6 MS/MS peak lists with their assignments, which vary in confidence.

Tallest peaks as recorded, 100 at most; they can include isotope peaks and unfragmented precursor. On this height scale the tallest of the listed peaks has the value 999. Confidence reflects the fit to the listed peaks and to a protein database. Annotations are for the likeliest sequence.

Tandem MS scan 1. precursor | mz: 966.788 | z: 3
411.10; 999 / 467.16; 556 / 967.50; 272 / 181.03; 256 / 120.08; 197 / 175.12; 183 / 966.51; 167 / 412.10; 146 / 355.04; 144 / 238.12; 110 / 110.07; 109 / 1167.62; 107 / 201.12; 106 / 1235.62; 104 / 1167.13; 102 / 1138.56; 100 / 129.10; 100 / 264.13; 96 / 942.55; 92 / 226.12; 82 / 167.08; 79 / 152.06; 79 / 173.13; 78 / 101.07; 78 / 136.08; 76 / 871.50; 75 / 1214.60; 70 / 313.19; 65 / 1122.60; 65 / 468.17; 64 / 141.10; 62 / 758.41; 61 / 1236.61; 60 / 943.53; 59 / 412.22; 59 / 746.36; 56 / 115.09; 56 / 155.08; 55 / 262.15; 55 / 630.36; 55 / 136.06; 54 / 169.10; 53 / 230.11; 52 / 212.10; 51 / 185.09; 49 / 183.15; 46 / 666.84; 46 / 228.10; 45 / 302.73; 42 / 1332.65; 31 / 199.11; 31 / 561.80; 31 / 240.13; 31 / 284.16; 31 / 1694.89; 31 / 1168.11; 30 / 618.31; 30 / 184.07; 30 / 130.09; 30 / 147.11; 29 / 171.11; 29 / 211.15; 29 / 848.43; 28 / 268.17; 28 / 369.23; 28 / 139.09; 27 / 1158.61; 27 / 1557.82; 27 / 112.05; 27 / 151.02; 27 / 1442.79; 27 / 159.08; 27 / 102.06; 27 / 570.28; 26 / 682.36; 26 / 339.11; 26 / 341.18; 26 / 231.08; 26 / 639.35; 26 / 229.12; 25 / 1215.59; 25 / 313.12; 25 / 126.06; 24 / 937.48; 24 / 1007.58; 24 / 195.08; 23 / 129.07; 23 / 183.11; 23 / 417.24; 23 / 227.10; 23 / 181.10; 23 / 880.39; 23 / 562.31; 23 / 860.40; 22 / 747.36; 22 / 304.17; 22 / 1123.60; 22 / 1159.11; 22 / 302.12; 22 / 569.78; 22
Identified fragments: 175.12 y1, 304.17 y2, 417.24 y3, 630.36 y5, 758.41 y6, 871.50 y7, 942.55 y8, 1442.79 y13, 1557.82 y14, 1694.89 y15, 313.12 b5++, 264.13 b5-H3PO4++, 102.06 a1, 101.07 Imm-Q, 110.07 Imm-H
Interpretation: ETRS[Phospho]AS[Phospho]IAQVHDTATQVALQNVIER as its M+1 isotope
Reliability: very low, 30%
Competing matches: ET[Phospho]RSAS[Phospho]IAQVHDTATQVALQNVIER as its M+1 isotope - very low, 25%; ET[Phospho]RSAS[Phospho]IAQ[Deamidated]VHDTATQVALQNVIER - very low, 15%; ET[Phospho]RS[Phospho]ASIAQVHDTATQVALQNVIER as its M+1 isotope - very low, 15%; another sequence or form - very low, 15%
From protein: 26S proteasome regulatory subunit RPN2 (rpn-2, Q7S0G3)
Protein positions: 180-204

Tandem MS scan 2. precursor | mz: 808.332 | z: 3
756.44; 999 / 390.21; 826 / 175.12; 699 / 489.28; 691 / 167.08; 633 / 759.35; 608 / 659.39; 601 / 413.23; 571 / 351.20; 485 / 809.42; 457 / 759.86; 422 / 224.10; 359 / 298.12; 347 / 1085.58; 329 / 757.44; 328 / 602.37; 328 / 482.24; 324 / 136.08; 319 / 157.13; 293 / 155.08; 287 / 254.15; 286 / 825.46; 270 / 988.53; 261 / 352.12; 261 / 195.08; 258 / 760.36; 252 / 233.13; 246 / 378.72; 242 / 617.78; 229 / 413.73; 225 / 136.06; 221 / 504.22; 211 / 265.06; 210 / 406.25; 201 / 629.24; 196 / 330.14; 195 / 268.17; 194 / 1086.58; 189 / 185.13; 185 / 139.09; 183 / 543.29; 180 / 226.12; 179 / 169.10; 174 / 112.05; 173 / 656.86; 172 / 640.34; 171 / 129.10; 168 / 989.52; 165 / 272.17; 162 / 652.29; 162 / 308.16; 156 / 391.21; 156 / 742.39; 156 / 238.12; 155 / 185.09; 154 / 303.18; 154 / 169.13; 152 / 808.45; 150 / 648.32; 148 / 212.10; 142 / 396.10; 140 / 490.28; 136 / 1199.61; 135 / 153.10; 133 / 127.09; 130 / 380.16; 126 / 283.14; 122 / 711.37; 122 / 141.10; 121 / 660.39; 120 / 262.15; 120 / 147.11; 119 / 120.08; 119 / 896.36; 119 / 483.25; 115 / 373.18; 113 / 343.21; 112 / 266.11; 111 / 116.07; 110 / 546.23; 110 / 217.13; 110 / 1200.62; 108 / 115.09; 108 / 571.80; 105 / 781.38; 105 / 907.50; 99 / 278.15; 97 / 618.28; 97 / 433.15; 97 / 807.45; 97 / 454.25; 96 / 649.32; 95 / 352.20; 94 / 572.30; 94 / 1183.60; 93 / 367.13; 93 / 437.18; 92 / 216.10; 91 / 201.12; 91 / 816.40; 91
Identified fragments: 175.12 y1, 303.18 y2, 390.21 y3, 489.28 y4, 602.37 y5, 659.39 y6, 756.44 y7, 378.72 y7++, 185.13 b2, 352.12 b3, 373.18 y3-NH3, 825.46 y8-H3PO4, 413.23 y8-H3PO4++, 988.53 y9-H3PO4, 1085.58 y10-H3PO4, 543.29 y10-H3PO4++, 571.80 y11-H3PO4++, 1199.61 y12-H3PO4, 254.15 b3-H3PO4, 351.20 b4-H3PO4, 482.24 b5-H3PO4, 157.13 a2, 127.09 internal-GP-CO, 141.10 internal-PA-CO, 155.08 internal-GP, 169.10 internal-PA, 212.10 internal-GGP, 216.10 internal-SQ, 265.06 internal-S[Phospho]P, 268.17 internal-PGL, 283.14 internal-PAN, 396.10 internal-S[Phospho]PM, 433.15 internal-PS[Phospho]PA, 136.08 Imm-Y, 352.20 b4-H3PO4 isotope, 391.21 y3 isotope, 413.73 y8-H3PO4++ isotope, 483.25 b5-H3PO4 isotope, 490.28 y4 isotope, 572.30 y11-H3PO4++ isotope, 660.39 y6 isotope, 757.44 y7 isotope, 989.52 y9-H3PO4 isotope, 1086.58 y10-H3PO4 isotope, 1200.62 y12-H3PO4 isotope
Interpretation: AIS[Phospho]PMPS[Phospho]PANGGPYS[Phospho]PGLVSQR
Reliability: very high, 98%
Elemental formula: C95H154N27O39P3S
Share of listed intensity explained: 55%
Cleavages seen: 9 of 21
From protein: Glucan synthesis regulatory protein (cot-2, P38678)
Protein positions: 76-97

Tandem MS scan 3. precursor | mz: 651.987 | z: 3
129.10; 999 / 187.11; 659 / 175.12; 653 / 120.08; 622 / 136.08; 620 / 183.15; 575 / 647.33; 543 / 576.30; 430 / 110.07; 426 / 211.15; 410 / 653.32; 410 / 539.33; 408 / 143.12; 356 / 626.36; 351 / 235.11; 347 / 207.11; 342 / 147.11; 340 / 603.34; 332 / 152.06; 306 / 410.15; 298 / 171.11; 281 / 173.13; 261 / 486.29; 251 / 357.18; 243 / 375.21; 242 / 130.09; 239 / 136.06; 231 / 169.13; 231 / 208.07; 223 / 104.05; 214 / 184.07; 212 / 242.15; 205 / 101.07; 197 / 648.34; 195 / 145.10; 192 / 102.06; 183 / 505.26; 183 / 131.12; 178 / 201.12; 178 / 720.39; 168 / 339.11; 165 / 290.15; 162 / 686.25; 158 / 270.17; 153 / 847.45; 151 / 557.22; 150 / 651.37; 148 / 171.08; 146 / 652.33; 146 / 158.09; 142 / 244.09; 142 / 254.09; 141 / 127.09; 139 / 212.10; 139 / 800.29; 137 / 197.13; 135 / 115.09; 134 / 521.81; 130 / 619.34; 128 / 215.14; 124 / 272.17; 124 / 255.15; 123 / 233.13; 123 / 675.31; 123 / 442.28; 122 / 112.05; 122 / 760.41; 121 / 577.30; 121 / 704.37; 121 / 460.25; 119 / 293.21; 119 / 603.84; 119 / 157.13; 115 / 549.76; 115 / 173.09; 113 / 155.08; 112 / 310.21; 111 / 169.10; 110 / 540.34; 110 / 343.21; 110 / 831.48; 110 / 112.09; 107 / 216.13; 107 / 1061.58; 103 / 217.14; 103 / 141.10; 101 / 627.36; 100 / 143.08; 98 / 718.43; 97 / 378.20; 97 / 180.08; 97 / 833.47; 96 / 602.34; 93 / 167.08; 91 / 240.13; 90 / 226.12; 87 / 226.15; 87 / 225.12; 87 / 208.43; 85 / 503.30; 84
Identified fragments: 175.12 y1, 272.17 y2, 343.21 y3, 442.28 y4, 539.33 y5, 270.17 y5++, 626.36 y6, 158.09 y1-NH3, 255.15 y2-NH3, 112.09 Imm-R-NH3, 540.34 y5 isotope, 627.36 y6 isotope
Interpretation: KLSRDDSASS[Phospho]SLSPVAPR as its M+1 isotope
Reliability: very low, 20%
Competing matches: KLSRDDSAS[Phospho]SSLSPVAPR as its M+1 isotope - very low, 20%; KLSRDDSASSS[Phospho]LSPVAPR as its M+1 isotope - very low, 15%; KLSRDDS[Phospho]ASSSLSPVAPR as its M+1 isotope - very low, 15%; another sequence or form - very low, 30%

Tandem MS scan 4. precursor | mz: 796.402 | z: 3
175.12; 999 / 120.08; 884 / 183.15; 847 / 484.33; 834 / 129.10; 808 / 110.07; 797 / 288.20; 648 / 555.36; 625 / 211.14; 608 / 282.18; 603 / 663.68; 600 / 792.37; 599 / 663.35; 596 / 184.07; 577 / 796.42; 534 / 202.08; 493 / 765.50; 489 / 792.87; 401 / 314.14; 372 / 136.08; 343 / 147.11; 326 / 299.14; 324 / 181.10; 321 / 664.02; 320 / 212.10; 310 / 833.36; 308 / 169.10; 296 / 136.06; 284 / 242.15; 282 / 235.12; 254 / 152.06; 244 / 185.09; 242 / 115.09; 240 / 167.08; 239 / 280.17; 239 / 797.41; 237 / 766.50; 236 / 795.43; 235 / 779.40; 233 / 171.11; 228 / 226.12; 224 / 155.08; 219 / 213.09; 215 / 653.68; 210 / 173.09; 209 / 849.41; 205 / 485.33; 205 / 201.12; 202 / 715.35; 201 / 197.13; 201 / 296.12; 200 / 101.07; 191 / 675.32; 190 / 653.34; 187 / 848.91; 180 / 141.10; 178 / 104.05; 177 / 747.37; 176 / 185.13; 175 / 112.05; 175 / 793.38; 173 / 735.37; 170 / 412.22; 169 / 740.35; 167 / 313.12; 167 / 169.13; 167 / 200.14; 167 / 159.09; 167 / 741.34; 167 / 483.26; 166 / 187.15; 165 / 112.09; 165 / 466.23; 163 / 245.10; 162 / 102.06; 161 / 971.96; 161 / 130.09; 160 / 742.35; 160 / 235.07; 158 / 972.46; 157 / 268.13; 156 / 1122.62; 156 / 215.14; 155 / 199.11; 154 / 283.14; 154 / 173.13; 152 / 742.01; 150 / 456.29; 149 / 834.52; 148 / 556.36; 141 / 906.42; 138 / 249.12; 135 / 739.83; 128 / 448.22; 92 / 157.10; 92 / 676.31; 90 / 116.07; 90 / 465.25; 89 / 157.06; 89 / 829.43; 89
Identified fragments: 175.12 y1, 288.20 y2, 484.33 y4, 555.36 y5, 765.50 y7, 202.08 b2, 299.14 b3, 412.22 b4, 483.26 b5, 834.52 y8-H3PO4, 1122.62 y11-H3PO4, 184.07 b2-H2O, 465.25 b5-H2O, 466.23 b5-NH3, 282.18 internal-PIA, 296.12 internal-PDT-H2O, 314.14 internal-PDT, 112.09 Imm-R-NH3, 159.09 Imm-W, 485.33 y4 isotope, 556.36 y5 isotope
Interpretation: SNPIAWPDTIASSNS[Phospho]PIAPVLR as its M+1 isotope
Reliability: high, 85%
Competing matches: SNPIAWPDTIASS[Phospho]NSPIAPVLR as its M+1 isotope - very low, 5%
Elemental formula: C103H165N28O35P
Share of listed intensity explained: 28%
Cleavages seen: 9 of 21
From protein: Glucan 1, 4-alpha-glucosidase (NCU01085, Q1K887)
Protein positions: 153-174

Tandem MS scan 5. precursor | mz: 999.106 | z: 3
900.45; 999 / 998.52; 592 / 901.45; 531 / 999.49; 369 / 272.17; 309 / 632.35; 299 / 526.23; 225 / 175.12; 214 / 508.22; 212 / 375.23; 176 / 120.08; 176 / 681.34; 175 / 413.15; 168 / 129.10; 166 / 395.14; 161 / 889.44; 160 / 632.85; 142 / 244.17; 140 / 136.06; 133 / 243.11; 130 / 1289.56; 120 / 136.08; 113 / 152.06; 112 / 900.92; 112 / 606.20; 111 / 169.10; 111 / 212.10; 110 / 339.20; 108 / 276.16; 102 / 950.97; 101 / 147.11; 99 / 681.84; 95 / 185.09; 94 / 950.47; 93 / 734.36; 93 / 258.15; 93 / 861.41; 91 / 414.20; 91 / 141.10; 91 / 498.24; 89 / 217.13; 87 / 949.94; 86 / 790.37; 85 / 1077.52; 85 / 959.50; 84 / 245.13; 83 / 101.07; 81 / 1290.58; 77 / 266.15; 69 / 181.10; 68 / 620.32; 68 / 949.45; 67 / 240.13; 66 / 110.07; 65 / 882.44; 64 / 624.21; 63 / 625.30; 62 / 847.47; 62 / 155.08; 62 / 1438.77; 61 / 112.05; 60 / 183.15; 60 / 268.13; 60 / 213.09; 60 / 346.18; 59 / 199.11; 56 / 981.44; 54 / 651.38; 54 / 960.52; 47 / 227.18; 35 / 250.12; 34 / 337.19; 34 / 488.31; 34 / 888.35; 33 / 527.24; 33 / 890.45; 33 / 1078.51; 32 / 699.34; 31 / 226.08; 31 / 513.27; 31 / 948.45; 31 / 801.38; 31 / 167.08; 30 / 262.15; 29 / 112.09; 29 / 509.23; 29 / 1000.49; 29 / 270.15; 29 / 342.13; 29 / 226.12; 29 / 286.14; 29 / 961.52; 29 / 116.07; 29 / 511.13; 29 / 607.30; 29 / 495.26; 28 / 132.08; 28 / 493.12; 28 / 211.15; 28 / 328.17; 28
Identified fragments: 175.12 y1, 620.32 y6, 734.36 y7, 948.45 y9, 1077.52 y10, 1289.56 y12, 212.10 b2, 888.35 b8-H2O, 101.07 Imm-Q, 112.09 Imm-R-NH3, 120.08 Imm-F
Interpretation: NPSS[Phospho]PETIPSTQVADTPDEVDNGPSGFR as its M+1 isotope
Reliability: low, 50%
Competing matches: NPS[Phospho]SPETIPSTQVADTPDEVDNGPSGFR as its M+1 isotope - very low, 25%; NPSSPET[Phospho]IPSTQVADTPDEVDNGPSGFR as its M+1 isotope - very low, 10%; another sequence or form - very low, 15%
From protein: FAD-dependent oxidoreductase-like enzyme (NCU05559, Q7S704)
Protein positions: 44-71

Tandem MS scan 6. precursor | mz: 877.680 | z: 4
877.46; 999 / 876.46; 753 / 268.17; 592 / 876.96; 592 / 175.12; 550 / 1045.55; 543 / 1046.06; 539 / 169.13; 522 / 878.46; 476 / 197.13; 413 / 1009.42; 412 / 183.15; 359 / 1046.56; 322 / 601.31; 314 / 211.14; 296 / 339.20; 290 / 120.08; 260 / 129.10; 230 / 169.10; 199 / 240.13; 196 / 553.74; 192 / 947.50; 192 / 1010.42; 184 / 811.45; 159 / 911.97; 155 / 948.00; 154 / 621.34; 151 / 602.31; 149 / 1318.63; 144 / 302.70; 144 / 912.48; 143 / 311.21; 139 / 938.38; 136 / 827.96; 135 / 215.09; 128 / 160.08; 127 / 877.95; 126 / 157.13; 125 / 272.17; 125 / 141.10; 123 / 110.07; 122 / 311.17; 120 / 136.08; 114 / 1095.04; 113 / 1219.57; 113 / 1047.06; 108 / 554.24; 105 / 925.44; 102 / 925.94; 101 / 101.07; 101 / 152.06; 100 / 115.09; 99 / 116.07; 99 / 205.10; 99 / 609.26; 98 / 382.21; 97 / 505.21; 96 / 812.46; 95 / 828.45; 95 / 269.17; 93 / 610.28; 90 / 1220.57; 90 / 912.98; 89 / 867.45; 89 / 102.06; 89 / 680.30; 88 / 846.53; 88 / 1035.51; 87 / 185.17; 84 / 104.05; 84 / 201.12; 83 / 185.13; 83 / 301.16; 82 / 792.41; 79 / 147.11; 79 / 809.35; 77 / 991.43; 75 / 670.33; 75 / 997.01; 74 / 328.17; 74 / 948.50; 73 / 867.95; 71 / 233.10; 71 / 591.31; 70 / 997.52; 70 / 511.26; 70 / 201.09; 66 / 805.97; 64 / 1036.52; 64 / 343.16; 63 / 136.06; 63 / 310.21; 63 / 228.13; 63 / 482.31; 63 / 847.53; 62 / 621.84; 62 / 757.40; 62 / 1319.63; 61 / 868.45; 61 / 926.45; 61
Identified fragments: 175.12 y1, 591.31 y5, 670.33 y12++, 925.44 y18++, 343.16 b4, 609.26 b6, 680.30 b7, 809.35 b8, 938.38 b9, 1009.42 b10, 505.21 b10++, 553.74 b11++, 1219.57 b12, 610.28 b12++, 1318.63 b13, 621.34 y12-H3PO4++, 792.41 y16-H3PO4++, 911.97 y19-H3PO4++, 947.50 y20-H3PO4++, 997.01 y21-H3PO4++, 1045.55 y22-H3PO4++, 240.13 internal-AAP, 268.17 internal-PVA, 310.21 internal-PLV, 311.17 internal-AAPA, 339.20 internal-PVAA, 382.21 internal-PAAAA, 511.26 internal-PAAAAE, 102.06 Imm-E, 110.07 Imm-H, 269.17 internal-PVA isotope, 554.24 b11++ isotope, 621.84 y12-H3PO4++ isotope, 912.48 y19-H3PO4++ isotope, 912.98 y19-H3PO4++ 2nd isotope, 925.94 y18++ isotope, 926.45 y18++ 2nd isotope, 948.00 y20-H3PO4++ isotope, 948.50 y20-H3PO4++ 2nd isotope, 1010.42 b10 isotope, 1046.06 y22-H3PO4++ isotope, 1046.56 y22-H3PO4++ 2nd isotope, 1047.06 y22-H3PO4++ 3rd isotope, 1220.57 b12 isotope, 1319.63 b13 isotope
Interpretation: GDLGHEAEEAPLVPVAAPAAAAEPAASRVS[Phospho]STLDR as its M+2 isotope
Reliability: moderate, 65%
Competing matches: GDLGHEAEEAPLVPVAAPAAAAEPAAS[Phospho]RVSSTLDR as its M+2 isotope - very low, 25%
From protein: Coatomer subunit delta (NCU00493, Q7RWT5)
Protein positions: 239-273

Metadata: Sample: Neurospora crassa. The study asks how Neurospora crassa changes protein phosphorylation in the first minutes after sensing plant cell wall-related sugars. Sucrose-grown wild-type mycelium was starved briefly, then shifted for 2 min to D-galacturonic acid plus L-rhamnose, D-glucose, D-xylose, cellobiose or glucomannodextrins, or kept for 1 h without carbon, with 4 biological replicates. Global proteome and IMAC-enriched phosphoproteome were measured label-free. Enzyme: trypsin. MS used: Q Exactive.